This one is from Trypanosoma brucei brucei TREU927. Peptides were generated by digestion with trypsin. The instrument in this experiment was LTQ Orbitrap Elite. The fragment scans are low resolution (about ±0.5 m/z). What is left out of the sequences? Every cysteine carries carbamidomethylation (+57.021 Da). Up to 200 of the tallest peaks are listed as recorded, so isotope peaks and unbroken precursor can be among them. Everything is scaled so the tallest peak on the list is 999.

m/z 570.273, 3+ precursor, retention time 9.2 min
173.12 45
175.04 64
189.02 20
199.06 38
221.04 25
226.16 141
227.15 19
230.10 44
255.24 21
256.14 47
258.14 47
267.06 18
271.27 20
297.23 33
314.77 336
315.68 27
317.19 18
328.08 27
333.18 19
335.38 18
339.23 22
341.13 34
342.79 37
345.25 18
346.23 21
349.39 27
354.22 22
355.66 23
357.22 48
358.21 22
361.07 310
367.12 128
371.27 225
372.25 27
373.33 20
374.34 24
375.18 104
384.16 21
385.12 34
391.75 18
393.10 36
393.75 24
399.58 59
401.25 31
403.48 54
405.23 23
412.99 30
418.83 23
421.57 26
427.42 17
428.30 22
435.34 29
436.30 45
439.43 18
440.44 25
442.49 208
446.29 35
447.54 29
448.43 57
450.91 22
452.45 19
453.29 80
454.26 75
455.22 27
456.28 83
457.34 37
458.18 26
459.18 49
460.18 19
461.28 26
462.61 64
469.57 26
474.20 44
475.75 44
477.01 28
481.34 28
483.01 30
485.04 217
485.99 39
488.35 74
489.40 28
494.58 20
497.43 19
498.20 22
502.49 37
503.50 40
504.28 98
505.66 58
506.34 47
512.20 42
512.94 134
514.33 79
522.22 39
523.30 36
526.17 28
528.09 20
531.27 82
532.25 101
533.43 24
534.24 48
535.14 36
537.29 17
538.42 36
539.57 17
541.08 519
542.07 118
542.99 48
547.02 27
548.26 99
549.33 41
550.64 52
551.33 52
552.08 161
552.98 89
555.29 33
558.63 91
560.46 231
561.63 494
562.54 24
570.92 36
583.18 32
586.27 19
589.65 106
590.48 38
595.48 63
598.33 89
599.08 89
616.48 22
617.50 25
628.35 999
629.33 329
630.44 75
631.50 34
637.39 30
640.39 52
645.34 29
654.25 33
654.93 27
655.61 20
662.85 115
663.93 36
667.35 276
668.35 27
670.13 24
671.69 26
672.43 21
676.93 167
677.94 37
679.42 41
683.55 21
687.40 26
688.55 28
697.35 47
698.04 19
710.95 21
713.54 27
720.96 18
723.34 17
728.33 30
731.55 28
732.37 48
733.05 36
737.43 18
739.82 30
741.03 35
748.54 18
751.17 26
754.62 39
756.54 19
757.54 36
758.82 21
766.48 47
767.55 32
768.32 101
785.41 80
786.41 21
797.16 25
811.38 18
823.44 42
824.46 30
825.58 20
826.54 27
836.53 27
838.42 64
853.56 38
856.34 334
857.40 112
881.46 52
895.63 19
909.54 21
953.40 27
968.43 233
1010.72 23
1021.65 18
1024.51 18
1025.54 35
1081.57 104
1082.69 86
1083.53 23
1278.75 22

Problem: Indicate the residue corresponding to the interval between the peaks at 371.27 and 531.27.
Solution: Delta = 160.00; match: cysteine (C) with carbamidomethylation (residue mass 160.03).

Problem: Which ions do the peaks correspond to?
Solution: 371.27 -> y3 +PVR; 531.27 -> y4 +C; 628.35 -> y5 +P; 314.77 -> y5(2+); 853.56 -> y7 +PK; 541.08 -> y9(2+) +RA; 361.07 -> y9(3+); 598.33 -> y10(2+) +D; 662.85 -> y11(2+) +E; 442.49 -> y11(3+); 256.14 -> b3 +[-17.0265]-QGS; 385.12 -> b4 +E; 785.41 -> b7 +EDR; 856.34 -> b8 +A; 953.40 -> b9 +P; 1081.57 -> b10 +K; 367.12 -> b4-H2O; 589.65 -> b11(2+) or y10-H2O(2+); 768.32 -> b7-NH3 or b14(2+); 372.25 -> y3 isotope; 786.41 -> b7 isotope; 857.40 -> b8 isotope; 1082.69 -> b10 isotope

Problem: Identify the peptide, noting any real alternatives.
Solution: [-17.0265]-QGSEEDRAPKPCPVR (secure, 99%)

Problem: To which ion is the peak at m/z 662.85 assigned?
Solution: That peak, m/z 662.85, is y11(2+): the last 11 residues (EDRAPKPCPVR), charge 2+.